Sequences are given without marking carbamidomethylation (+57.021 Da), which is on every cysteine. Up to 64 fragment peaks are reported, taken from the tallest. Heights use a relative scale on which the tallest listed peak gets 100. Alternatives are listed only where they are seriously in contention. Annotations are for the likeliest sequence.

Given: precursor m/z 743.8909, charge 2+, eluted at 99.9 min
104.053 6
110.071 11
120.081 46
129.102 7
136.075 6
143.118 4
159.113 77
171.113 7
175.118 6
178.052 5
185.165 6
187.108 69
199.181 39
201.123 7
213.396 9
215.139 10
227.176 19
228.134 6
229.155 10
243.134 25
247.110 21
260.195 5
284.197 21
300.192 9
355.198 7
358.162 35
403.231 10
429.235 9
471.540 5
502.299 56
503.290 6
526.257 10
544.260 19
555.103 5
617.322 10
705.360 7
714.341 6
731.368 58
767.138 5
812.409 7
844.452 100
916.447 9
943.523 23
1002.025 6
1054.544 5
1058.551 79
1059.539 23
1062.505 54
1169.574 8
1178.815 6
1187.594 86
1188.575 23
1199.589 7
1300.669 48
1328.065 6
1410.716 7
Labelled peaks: 403.231 y3 +RDI; 502.299 y4 +V; 617.322 y5 +D; 731.368 y6 +N; 844.452 y7 +I; 943.523 y8 +V; 1058.551 y9 +D; 1187.594 y10 +E; 1300.669 y11 +I; 187.108 b2 +SV; 300.192 b3 +I; 429.235 b4 +E; 544.260 b5 +D; 714.341 y6-NH3; 1169.574 y10-H2O; 526.257 b5-H2O; 159.113 a2; 215.139 int IE-CO; 228.134 int IN; 243.134 int IE; 358.162 int IED
Candidate: SVIEDVINDVRDI (confident)
Chemical formula: C63H107N17O24; Precursor mass error: -0.2 ppm; Matched intensity: 64%; Protein: Transcription initiation factor IIA subunit 1 (GTF2A1, P52655); Protein positions: 16-28; Taxon: Homo sapiens; Measured neutral mass: 1485.767 Da; Order not shown by the fragments: S1-V2, R11-I13

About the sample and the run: Source organism: Homo sapiens. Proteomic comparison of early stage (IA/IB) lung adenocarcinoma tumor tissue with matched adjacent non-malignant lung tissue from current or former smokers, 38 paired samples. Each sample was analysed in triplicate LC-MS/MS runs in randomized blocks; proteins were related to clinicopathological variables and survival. Sample conditions: material: lung tissue; clinical group: lung adenocarcinoma tumor; method: nanoLC-MS/MS, Q Exactive Plus, data-dependent, label-free. Fragmented using HCD.